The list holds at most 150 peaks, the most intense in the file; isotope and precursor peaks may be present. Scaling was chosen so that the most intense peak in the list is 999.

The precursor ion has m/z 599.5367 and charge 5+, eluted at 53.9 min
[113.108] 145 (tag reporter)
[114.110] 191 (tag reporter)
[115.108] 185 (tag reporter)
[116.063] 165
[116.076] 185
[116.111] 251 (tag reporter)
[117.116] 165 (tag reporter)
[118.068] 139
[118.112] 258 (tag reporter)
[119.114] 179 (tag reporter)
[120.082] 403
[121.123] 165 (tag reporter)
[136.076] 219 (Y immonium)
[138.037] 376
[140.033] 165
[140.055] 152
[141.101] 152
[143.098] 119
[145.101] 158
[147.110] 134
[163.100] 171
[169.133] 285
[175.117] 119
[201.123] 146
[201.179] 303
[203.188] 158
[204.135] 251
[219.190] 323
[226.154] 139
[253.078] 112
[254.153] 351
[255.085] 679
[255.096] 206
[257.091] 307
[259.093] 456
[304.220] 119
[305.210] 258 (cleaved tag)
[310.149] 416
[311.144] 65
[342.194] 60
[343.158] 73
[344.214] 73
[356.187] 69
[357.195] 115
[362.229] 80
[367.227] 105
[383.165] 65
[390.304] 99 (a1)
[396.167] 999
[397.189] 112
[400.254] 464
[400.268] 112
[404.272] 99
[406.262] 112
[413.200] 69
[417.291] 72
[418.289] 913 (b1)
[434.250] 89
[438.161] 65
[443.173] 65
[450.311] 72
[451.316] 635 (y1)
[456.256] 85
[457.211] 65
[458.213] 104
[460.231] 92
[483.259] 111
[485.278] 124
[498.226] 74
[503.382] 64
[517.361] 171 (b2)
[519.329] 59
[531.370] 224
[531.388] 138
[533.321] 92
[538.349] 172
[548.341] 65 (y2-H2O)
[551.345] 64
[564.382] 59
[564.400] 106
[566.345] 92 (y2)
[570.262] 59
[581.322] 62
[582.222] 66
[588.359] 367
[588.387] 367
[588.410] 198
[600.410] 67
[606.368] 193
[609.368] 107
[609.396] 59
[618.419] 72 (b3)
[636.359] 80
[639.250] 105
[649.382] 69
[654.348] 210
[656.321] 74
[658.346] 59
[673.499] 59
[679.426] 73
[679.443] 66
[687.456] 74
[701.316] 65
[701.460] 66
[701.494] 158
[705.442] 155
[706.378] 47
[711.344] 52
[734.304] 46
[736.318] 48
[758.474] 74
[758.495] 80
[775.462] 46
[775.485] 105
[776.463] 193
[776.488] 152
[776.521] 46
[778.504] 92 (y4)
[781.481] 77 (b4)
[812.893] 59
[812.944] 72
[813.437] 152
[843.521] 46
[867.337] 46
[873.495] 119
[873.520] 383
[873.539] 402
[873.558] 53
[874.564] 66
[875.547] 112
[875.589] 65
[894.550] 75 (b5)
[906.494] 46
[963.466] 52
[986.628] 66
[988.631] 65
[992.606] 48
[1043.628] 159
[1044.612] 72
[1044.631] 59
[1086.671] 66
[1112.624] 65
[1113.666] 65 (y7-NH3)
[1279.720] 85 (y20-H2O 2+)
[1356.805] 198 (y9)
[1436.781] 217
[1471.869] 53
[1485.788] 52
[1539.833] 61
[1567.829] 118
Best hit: [iTRAQ8plex]-LVTYLETAVEVDPERPVLVDK[iTRAQ8plex]
Chance of being right: 90%
Also possible: n/a
Monoisotopic mass: 2992.6946 Da | Intensity explained: 21% | Protein match: Carbamoyl phosphate synthase arginine-specific large chain, chloroplastic (Ahy_B08g094124, A0A444Y823)
Likely interfering peptide: [iTRAQ8plex]-TLSVAVINESGDINTIADVVDLK[iTRAQ8plex] (5+), giving y2 564.400, y3 679.426, b4 705.442, b6 875.547, b7 988.631

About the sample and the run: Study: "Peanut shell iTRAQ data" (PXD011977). The sample is from Arachis hypogaea. The sample: run type: fraction series; material: shell; extract: high-pH reversed-phase peptide fraction; itraq channels: mixed treatment conditions. Digest: trypsin. MS instrument: TripleTOF 5600.